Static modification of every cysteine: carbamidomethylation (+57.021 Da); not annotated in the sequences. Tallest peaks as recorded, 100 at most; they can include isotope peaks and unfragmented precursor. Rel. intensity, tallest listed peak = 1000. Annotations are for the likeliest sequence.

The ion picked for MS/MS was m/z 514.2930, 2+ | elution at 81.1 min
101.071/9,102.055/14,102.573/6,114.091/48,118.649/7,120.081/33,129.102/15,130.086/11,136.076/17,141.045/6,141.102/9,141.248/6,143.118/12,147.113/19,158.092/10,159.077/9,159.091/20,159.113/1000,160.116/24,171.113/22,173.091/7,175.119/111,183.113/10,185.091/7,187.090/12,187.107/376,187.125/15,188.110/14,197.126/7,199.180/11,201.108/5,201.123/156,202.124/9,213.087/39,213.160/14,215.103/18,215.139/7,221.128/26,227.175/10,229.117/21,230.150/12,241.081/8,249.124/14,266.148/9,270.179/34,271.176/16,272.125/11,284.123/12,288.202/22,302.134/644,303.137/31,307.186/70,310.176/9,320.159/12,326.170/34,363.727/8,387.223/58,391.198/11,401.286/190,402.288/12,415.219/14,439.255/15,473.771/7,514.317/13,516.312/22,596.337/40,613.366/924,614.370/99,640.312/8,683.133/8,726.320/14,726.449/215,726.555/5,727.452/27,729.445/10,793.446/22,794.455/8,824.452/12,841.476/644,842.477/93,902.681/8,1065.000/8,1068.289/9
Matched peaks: 159.113 = a2 | 613.366 = y5 | 841.476 = y7 | 302.134 = b3 | 187.107 = b2 | 726.449 = y6 | 401.286 = y3 | 201.123 = internal DI-CO | 175.119 = y1 | 614.370 = y5 isotope | 842.477 = y7 isotope | 307.186 = y5 2+ | 387.223 = a4 | 596.337 = y5-NH3 | 213.087 = internal PD | 326.170 = internal DIP | 303.137 = b3 isotope | 727.452 = y6 isotope | 160.116 = a2 isotope | 288.202 = y2 | 516.312 = y4 | 229.117 = internal DI | 215.103 = internal VD | 271.176 = y2-NH3 | 439.255 = internal IPDI | 188.110 = b2 isotope | 415.219 = b4 | 824.452 = y7-NH3 | 284.123 = b3-H2O | 402.288 = y3 isotope | 199.180 = internal IL-CO | 227.175 = internal IL | 158.092 = y1-NH3 | 202.124 = internal DI-CO isotope | 363.727 = y6 2+ | 185.091 = internal PD-CO
Shortlist:
1. SVDIPDILR, 99%
Modifications: none | Chemical formula: C45H78N12O15 | Calculated mass: 1026.5710 Da | Precursor error: +0.5 ppm | Explained intensity: 89% | Bonds covered: 7 of 8 | Source protein: Zeaxanthin epoxidase, chloroplastic (AXG93_2381s1240, A0A176VND1) | Residues: 449-457 | Protein's organism: Marchantia polymorpha | Precursor neutral mass: 1026.571 Da

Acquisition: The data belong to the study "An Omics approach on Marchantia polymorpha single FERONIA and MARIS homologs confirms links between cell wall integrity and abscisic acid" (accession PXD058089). Sample organism: Marchantia polymorpha. The sample was digested using trypsin. MS2 spectra: HCD, acquired on Q Exactive Plus.